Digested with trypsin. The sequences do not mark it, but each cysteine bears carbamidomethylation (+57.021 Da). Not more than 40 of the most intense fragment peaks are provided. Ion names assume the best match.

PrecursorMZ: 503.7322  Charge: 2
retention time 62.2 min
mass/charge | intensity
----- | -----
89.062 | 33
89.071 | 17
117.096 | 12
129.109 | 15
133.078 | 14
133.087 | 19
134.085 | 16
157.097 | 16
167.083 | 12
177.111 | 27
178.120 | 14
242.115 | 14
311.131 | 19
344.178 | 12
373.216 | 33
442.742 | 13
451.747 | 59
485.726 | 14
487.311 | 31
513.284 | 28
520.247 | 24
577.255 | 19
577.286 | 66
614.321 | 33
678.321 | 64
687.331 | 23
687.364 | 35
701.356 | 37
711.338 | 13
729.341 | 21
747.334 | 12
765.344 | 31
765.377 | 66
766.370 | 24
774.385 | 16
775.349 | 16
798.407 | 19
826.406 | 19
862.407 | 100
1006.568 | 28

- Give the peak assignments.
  {"373.22": "y3", "520.25": "y4", "577.29": "y5", "678.32": "y6", "765.34": "y7", "862.41": "y8", "242.12": "b3", "614.32": "y6-CH4SO", "701.36": "y7-CH4SO", "747.33": "y7-H2O", "798.41": "y8-CH4SO", "311.13": "b4-H2O"}

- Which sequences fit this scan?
  1. SGPSTGM(ox)PTR 0.99

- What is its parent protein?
  2-oxoglutarate synthase subunit alpha (BIZ48_02815, A0A0K9MSJ2, Helicobacter pylori), residues 107 to 116; number of other genes with the same peptide: 35.

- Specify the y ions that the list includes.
  y3, y4, y5, y6, y7 and y8.